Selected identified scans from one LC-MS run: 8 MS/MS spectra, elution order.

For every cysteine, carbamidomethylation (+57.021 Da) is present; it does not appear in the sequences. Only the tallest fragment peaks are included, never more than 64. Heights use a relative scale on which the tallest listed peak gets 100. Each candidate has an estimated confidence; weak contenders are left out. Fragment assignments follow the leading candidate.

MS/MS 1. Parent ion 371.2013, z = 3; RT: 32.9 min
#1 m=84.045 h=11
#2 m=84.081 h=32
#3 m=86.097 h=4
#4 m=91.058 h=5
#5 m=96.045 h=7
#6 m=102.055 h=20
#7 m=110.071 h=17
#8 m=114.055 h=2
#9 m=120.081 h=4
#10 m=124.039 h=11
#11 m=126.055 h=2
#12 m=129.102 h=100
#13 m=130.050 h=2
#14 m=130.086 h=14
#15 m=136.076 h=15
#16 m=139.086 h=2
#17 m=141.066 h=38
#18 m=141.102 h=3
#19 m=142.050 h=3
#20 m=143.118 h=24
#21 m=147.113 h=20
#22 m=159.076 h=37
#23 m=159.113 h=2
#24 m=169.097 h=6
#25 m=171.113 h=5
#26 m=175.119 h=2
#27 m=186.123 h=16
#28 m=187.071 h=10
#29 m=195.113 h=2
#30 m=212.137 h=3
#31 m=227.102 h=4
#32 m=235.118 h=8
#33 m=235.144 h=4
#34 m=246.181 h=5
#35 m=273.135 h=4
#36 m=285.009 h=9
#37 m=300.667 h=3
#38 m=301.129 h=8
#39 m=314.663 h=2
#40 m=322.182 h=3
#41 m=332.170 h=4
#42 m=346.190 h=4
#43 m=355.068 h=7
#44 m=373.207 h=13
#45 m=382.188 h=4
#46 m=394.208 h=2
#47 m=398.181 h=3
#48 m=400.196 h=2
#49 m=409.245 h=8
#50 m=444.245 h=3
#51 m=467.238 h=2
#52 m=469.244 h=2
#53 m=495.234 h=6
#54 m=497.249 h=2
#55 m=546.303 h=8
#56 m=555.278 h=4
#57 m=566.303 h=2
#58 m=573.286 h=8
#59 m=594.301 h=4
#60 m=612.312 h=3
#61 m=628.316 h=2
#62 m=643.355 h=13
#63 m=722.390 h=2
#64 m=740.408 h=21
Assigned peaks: 129.102: y1-H2O | 159.076: a2 | 84.081: K-NH3 immonium | 740.408: y6 | 102.055: E immonium | 147.113: y1 | 110.071: H immonium | 136.076: Y immonium | 130.086: y1-NH3 | 643.355: y5 | 84.045: E-H2O immonium | 187.071: b2 | 546.303: y4 | 409.245: y3 | 495.234: internal-PPHY | 246.181: y2 | 594.301: internal-PPHYV | 332.170: internal-PPH | 398.181: internal-PHY | 322.182: y5++ | 497.249: internal-PHYV | 400.196: internal-HYV | 469.244: b5
Best hit: GEGKPPHYVK - almost certain, 99%
Formula: C51H78N14O14
Explained intensity: 60%
Measured neutral mass: 1110.582 Da

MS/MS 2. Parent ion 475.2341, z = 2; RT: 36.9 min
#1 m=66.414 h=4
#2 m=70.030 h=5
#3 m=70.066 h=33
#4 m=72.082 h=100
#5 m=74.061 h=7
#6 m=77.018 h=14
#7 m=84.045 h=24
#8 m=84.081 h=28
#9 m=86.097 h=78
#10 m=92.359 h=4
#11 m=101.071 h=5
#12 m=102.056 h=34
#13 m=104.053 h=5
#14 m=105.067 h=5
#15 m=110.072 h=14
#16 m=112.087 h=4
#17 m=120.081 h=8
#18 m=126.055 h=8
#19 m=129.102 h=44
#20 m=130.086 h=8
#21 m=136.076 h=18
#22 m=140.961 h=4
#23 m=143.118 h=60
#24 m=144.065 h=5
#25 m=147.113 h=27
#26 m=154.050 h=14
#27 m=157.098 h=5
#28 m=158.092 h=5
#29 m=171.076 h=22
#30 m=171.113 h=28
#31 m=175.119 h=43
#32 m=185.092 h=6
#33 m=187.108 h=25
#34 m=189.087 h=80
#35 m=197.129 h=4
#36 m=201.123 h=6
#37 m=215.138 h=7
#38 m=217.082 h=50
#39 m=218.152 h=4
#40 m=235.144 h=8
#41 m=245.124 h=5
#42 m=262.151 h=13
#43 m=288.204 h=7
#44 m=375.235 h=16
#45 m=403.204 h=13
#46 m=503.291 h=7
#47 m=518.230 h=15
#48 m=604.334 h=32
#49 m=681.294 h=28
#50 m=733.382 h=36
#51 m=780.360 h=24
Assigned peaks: 189.087: a2 | 86.097: L/I immonium | 217.082: b2 | 175.119: y1 | 733.382: y6 | 102.056: E immonium | 604.334: y5 | 84.045: E-H2O immonium | 375.235: y3 | 262.151: y2 | 74.061: T immonium | 503.291: y4 | 245.124: y2-NH3 | 158.092: y1-NH3 | 101.071: Q immonium | 112.087: R-NH3 immonium
Best hit: SEETQLSR - almost certain, 99%
Formula: C37H64N12O17
Explained intensity: 42%
Measured neutral mass: 948.454 Da
Further peaks fit a co-eluting peptide: AVVYDNNR/2 at m/z 475.74, with 171.113: b2 | 403.204: y3 | 518.230: y4 | 681.294: y5 | 780.360: y6

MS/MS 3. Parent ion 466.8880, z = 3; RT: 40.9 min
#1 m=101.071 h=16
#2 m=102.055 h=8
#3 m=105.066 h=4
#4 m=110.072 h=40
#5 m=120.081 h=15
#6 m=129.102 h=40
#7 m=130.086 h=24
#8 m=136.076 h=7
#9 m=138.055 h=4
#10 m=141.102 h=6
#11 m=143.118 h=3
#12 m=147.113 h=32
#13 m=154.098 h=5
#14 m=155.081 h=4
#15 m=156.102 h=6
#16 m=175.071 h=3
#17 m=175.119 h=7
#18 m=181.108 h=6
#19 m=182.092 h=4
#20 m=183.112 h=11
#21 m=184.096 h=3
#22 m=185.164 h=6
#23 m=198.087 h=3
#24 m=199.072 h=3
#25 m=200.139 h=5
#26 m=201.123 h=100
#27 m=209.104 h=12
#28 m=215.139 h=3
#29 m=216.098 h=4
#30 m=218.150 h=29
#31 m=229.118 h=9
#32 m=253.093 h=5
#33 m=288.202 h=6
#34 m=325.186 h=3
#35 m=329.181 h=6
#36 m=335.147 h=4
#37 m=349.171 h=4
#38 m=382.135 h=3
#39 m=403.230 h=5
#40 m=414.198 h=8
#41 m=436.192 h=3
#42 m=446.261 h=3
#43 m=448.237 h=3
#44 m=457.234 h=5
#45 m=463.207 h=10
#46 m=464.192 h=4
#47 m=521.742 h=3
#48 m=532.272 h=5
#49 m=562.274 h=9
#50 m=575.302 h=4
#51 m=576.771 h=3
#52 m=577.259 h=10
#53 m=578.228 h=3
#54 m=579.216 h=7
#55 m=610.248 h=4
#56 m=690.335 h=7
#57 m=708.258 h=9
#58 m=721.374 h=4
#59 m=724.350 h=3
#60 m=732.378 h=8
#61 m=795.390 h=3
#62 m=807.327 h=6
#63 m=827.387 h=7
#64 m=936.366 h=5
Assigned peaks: 201.123: a2 | 129.102: y1-H2O | 110.072: H immonium | 147.113: y1 | 218.150: y2 | 130.086: y1-NH3 | 101.071: Q immonium | 577.259: y10-NH3++ | 229.118: b2 | 414.198: y7++ | 102.055: E immonium | 690.335: y6 | 827.387: y7 | 329.181: a3 | 807.327: b7-NH3 | 200.139: y2-H2O | 936.366: b8-NH3 | 253.093: internal-HD | 575.302: y5 | 216.098: internal-QS | 198.087: internal-QS-H2O | 521.742: y9++ | 576.771: y10-H2O++ | 446.261: y4 | 382.135: internal-HDE
Best hit: DLQSQHDEVEAK - almost certain, 99%
Formula: C57H91N17O24
Explained intensity: 64%
Measured neutral mass: 1397.642 Da

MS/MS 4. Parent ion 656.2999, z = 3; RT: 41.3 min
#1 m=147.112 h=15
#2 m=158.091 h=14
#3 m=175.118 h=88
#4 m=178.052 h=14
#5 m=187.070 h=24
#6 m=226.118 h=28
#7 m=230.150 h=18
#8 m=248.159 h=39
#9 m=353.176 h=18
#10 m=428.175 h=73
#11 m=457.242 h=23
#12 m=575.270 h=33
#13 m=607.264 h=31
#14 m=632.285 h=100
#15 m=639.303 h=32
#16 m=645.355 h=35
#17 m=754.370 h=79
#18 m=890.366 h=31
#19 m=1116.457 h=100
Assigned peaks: 1116.457: y10 | 632.285: y6 | 754.370: b7 | 428.175: internal-PQSD | 248.159: y2 | 575.270: y5 | 639.303: b6-H2O | 890.366: y8 | 607.264: y11++ | 226.118: internal-PQ | 187.070: internal-EG | 230.150: b2 | 147.112: y1
Best hit: KTPQSDPPPEEEGPDDTK - highly likely, 90%
Formula: C82H127N21O35
Explained intensity: 76%
Measured neutral mass: 1965.878 Da

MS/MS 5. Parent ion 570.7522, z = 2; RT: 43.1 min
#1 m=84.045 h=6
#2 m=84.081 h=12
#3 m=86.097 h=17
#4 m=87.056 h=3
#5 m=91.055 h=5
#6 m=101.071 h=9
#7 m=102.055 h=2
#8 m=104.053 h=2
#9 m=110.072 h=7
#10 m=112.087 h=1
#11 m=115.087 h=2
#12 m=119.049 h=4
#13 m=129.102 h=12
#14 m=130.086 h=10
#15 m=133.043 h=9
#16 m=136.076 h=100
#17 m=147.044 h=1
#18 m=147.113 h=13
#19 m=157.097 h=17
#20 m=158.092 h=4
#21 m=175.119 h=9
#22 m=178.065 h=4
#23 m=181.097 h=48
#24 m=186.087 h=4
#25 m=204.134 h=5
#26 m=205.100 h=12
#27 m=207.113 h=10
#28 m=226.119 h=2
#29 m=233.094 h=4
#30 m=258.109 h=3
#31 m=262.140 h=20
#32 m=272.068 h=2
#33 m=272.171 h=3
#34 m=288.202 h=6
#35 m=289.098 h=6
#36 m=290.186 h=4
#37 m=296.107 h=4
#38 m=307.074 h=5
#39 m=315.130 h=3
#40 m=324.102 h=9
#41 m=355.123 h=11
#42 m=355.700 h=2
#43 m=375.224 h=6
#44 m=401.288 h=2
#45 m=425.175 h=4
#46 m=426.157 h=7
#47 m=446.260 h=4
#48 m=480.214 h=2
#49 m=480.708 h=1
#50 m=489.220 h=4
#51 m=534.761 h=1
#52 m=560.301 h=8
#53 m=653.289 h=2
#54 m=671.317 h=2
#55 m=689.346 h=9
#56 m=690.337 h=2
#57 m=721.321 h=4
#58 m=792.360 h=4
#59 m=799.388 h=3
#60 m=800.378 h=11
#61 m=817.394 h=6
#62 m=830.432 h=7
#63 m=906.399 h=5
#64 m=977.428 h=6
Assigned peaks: 136.076: Y immonium | 262.140: y2 | 86.097: L/I immonium | 147.113: y1 | 84.081: K-NH3 immonium | 129.102: y1-H2O | 800.378: y7-NH3 | 130.086: y1-NH3 | 689.346: y6 | 101.071: Q immonium | 133.043: C(cam) immonium | 324.102: b2 | 560.301: y5 | 375.224: y3 | 817.394: y7 | 289.098: internal-CQ | 977.428: y8 | 84.045: E-H2O immonium | 296.107: a2 | 186.087: internal-NA | 489.220: y8++ | 446.260: y4 | 158.092: internal-NA-CO | 258.109: internal-QE | 315.130: internal-ENA | 87.056: N immonium | 799.388: y7-H2O | 102.055: E immonium | 480.214: y8-H2O++ | 480.708: y8-NH3++
Best hit: YCQENALDK - almost certain, 99%
Formula: C47H73N13O18S
Explained intensity: 60%
Measured neutral mass: 1139.490 Da

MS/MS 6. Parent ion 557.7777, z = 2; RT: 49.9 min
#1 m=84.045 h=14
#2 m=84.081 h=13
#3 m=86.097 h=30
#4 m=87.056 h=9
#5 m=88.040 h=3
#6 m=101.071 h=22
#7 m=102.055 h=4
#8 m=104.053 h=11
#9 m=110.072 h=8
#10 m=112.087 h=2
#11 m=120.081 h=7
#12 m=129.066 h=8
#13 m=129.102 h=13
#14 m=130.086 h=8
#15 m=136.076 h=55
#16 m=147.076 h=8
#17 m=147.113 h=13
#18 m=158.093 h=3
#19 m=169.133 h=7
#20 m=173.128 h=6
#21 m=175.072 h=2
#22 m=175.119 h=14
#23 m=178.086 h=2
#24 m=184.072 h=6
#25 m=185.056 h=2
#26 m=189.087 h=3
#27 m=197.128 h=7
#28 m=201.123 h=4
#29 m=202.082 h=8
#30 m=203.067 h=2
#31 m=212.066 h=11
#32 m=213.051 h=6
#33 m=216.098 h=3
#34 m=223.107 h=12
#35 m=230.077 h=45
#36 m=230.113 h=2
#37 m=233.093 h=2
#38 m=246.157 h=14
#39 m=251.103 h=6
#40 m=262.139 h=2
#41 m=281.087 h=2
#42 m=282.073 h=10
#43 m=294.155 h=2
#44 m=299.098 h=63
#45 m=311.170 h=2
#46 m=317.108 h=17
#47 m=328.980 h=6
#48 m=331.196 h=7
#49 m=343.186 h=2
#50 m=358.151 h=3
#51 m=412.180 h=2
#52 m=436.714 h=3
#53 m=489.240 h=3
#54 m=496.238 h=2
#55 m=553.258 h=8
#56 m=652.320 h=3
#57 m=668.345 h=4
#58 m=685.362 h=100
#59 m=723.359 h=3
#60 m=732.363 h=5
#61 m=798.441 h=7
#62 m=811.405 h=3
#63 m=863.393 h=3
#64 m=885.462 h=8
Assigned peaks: 685.362: y6 | 299.098: b3-H2O | 230.077: b2 | 86.097: L/I immonium | 317.108: b3 | 175.119: y1 | 246.157: y2 | 84.045: E-H2O immonium | 212.066: b2-H2O | 87.056: a1 | 885.462: y8 | 202.082: a2 | 798.441: y7 | 197.128: internal-PV | 169.133: internal-PV-CO | 213.051: b2-NH3 | 173.128: internal-SI-CO | 102.055: E immonium | 668.345: y6-NH3 | 201.123: internal-SI | 489.240: y4 | 158.093: y1-NH3 | 88.040: D immonium | 175.072: internal-DS-CO | 343.186: y6++ | 185.056: internal-DS-H2O | 203.067: internal-DS | 412.180: b4-H2O | 112.087: R-NH3 immonium | 311.170: internal-PVN
Best hit: NDSIPVNEAR - almost certain, 99%
Formula: C45H75N15O18
Explained intensity: 60%
Measured neutral mass: 1113.541 Da

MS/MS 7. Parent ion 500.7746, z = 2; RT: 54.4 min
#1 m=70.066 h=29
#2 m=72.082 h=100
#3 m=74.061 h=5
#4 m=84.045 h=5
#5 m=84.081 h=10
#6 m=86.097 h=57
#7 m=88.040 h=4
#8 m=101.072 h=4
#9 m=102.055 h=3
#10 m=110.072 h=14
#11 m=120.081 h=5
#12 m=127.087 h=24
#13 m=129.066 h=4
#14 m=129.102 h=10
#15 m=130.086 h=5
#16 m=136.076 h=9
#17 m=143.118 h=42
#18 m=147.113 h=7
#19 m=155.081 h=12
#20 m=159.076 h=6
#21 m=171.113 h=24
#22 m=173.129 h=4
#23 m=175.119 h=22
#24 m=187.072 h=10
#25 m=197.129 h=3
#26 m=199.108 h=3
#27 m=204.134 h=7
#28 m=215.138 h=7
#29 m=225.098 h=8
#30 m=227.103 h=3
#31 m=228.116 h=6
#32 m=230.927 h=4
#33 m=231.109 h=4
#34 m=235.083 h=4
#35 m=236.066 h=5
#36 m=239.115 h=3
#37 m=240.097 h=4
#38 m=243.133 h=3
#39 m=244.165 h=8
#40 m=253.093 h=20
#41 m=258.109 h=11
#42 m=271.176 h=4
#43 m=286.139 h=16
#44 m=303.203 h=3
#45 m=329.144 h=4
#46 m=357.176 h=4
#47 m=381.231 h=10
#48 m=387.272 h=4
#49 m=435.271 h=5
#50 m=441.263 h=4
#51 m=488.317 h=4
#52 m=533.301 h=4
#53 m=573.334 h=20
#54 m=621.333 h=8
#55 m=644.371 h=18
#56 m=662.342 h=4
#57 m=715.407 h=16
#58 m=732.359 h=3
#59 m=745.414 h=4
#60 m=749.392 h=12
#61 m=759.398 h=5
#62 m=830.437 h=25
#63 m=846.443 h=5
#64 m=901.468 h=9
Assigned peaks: 72.082: V immonium | 86.097: L/I immonium | 143.118: a2 | 830.437: y8 | 171.113: b2 | 175.119: y1 | 573.334: y5 | 644.371: y6 | 715.407: y7 | 286.139: b3 | 258.109: internal-ADA | 187.072: internal-AD | 901.468: y9 | 159.076: internal-AD-CO | 84.045: E-H2O immonium | 88.040: D immonium | 101.072: internal-AG-CO | 129.066: internal-AG | 357.176: b4 | 387.272: y3 | 271.176: y2-NH3 | 329.144: internal-ADAA | 102.055: E immonium
Best hit: VADAAGEVIR - almost certain, 99%
Formula: C42H73N13O15
Explained intensity: 58%
Measured neutral mass: 999.535 Da

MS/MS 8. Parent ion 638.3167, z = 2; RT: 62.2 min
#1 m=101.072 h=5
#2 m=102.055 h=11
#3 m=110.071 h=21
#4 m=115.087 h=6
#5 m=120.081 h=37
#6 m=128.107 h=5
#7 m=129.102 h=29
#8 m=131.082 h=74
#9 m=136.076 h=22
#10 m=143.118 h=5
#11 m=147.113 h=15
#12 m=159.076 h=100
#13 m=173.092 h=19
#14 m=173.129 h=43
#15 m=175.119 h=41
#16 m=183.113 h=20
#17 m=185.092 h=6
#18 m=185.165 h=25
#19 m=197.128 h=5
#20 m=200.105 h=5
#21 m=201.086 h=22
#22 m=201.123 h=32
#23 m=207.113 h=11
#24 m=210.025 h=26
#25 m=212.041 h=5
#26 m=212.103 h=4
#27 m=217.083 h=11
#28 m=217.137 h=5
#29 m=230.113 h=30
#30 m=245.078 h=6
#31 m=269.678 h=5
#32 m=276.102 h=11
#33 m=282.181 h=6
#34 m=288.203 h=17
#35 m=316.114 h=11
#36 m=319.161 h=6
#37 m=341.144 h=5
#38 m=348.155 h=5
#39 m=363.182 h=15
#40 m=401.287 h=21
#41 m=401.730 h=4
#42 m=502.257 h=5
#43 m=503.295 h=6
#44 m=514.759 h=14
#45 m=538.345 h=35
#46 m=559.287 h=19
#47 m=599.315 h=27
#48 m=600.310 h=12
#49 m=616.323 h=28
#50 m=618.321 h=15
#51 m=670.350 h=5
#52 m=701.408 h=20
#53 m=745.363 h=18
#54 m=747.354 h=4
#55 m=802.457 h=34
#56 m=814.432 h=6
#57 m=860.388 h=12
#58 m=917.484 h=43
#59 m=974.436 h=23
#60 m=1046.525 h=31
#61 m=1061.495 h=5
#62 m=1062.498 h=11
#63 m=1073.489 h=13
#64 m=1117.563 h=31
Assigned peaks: 159.076: b2 | 131.082: a2 | 917.484: y7 | 175.119: y1 | 538.345: y4 | 802.457: y6 | 1117.563: y9 | 1046.525: y8 | 230.113: b3 | 201.086: internal-AE | 136.076: Y immonium | 110.071: H immonium | 401.287: y3 | 701.408: y5 | 173.092: internal-AE-CO | 559.287: y9++ | 288.203: y2 | 514.759: y8-H2O++ | 102.055: E immonium | 217.083: internal-DT | 316.114: internal-AED | 245.078: internal-ED | 341.144: b4-H2O | 401.730: y6++ | 212.103: b3-H2O
Best hit: SAAEDTYHIIR - highly likely, 90%
Formula: C55H86N16O19
Explained intensity: 55%
Measured neutral mass: 1274.619 Da

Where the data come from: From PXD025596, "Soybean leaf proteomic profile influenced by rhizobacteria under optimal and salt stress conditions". The biological material was derived from Glycine max. Leaf protein extracted with a plant total protein kit after methanol/acetone washes, tryptic digestion, shotgun LC-MS/MS on Orbitrap, Mascot search against soybean RefSeq. Recorded for this sample: material: leaf; setting: growth chamber, vermiculite; time: 28 days after planting. Proteins were proteolysed with trypsin. The measurements were made on Q Exactive HF.